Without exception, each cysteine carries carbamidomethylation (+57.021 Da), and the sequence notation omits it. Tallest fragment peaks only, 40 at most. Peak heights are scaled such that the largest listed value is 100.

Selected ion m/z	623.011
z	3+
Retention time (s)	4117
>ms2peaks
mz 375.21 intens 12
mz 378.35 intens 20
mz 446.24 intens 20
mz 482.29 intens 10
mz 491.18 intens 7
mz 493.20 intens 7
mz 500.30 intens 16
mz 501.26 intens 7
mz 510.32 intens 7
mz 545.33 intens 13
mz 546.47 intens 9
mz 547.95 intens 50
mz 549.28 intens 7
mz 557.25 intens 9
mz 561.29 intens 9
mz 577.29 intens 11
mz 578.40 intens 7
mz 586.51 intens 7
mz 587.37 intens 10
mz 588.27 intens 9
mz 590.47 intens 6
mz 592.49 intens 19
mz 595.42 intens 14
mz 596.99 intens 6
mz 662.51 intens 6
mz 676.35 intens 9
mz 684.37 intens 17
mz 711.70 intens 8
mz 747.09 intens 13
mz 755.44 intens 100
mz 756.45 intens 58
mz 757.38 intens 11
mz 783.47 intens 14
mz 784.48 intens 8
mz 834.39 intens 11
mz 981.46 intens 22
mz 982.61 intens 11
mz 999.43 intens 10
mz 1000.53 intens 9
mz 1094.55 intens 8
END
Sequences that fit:
1) AEEGLLAVESLPLVAAER [confident]
Mods: none | Theoretical neutral mass: 1866.0098 Da | Intensity explained: 75% | Cleavages seen: 8 of 17 | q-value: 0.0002 | Residues the ladder does not order: A1-E2, E3-A7, E9-S10, P12-L13, A16-R18
Fragment assignments:
ion	m/z
y(3)+	375.21
y(7)++	378.35
y(4)+	446.24
b(5)-H2O+	482.29
b(10)-H2O++	491.18
b(5)+ or b(10)++	500.30
y(5)+	545.33
b(11)-H2O++	547.95
b(11)++	557.25
y(11)++	592.49
b(7)+ or y(13)++	684.37
b(14)++	711.70
b(15)++	747.09
y(7)+	755.44
y(7)+ iso1	756.45
b(8)+	783.47
b(8)+ iso1	784.48
y(16)++	834.39
b(10)-H2O+	981.46
b(10)-H2O+ iso1	982.61
b(10)+	999.43
b(11)-H2O+	1094.55

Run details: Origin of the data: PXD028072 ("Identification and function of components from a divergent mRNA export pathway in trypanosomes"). Species: Trypanosoma cruzi Dm28c. Conditions of this sample: strain: Dm28c; genotype: wild type. Protein digestion was performed with trypsin. Recorded on LTQ Orbitrap XL ETD. MS2 resolution: low (0.5 m/z tolerance).